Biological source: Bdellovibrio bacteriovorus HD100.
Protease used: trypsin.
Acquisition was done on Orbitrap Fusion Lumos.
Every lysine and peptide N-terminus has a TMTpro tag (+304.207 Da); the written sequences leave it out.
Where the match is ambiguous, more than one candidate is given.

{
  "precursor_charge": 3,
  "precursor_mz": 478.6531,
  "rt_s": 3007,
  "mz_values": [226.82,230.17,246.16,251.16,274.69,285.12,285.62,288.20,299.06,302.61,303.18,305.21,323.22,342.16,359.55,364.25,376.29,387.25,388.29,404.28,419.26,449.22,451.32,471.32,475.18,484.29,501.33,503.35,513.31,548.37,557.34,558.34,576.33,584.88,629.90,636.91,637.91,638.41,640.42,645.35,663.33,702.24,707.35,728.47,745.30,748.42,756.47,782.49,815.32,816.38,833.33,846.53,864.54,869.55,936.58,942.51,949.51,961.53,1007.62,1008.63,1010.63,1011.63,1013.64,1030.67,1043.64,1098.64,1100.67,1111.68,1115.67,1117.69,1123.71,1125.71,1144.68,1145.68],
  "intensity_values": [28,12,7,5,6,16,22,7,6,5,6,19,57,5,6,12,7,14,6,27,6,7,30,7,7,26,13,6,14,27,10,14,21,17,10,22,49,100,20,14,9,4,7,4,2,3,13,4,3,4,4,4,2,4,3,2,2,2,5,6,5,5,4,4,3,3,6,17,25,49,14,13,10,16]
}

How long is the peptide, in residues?
Residue count: 8.

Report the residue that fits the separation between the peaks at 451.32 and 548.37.
A residue mass of 97.05, that of proline (P), matches the observed gap of 97.05.

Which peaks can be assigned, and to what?
274.69: y2(2+) | 305.21: cleaved tag | 376.29: a1 | 387.25: b5(2+) | 404.28: b1 | 451.32: y1 | 503.35: b2 | 548.37: y2 | 756.47: b5-NH3 | 869.55: b6-NH3 | 1013.64: y7-NH3 | 1030.67: y7

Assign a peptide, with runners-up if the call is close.
* VVGGRIPK 95%

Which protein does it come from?
Elongation factor G 2 (fusA2, Q6MP77), residues 531 to 538.